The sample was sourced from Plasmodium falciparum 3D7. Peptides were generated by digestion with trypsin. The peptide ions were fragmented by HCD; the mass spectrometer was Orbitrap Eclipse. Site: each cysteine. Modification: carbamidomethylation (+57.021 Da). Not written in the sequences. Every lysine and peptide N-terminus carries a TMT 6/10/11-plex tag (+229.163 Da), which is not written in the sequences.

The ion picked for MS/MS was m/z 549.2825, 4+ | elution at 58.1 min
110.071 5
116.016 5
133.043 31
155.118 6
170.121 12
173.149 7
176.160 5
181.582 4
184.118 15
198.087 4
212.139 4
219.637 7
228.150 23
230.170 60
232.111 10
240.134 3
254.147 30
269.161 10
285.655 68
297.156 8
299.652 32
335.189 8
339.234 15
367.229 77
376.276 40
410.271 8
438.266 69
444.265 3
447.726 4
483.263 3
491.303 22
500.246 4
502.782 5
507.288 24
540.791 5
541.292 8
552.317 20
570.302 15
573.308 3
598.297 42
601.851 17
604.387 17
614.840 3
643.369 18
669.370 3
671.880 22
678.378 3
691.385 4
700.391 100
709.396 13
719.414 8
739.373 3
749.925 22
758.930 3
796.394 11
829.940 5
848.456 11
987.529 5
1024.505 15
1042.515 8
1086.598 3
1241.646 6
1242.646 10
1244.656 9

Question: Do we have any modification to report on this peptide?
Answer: Yes. The peptide carries the following: phosphorylation on T7.

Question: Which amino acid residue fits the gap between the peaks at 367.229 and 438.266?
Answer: Spacing 71.037 -> alanine (A), residue mass 71.037.

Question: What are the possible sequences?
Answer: HACVGGT(+79.97)VVREDIDK - confident

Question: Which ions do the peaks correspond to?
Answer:
y(1)+	376.276
y(2)+	491.303
y(3)+	604.387
y(4)+	719.414
y(5)+	848.456
y(6)++	502.782
y(7)++	552.317
y(8)++	601.851
b(1)+	367.229
b(1)++	184.118
b(2)+	438.266
b(2)++	219.637
b(3)+	598.297
b(3)++	299.652
y(6)-NH3+	987.529
y(7)-NH3+	1086.598
y(9)-H3PO4++	643.369
y(10)-H3PO4++	671.880
y(11)-H3PO4++	700.391
y(12)-H3PO4++	749.925
y(13)-H3PO4++	829.940
b(7)-H3PO4++	447.726
a(1)+	339.234
a(2)+	410.271
a(3)+	570.302
int VRED	500.246
imm. H	110.071
imm. C(cam)	133.043
intact tag	230.170

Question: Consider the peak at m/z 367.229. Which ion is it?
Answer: The m/z 367.229 peak is b(1)+, meaning the first residue (H), charge 1+.

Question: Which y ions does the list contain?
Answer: y1, y2, y3, y4, y5, y6, y7 and y8.

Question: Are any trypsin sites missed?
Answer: Cleavage did not occur after R10; the total is 1.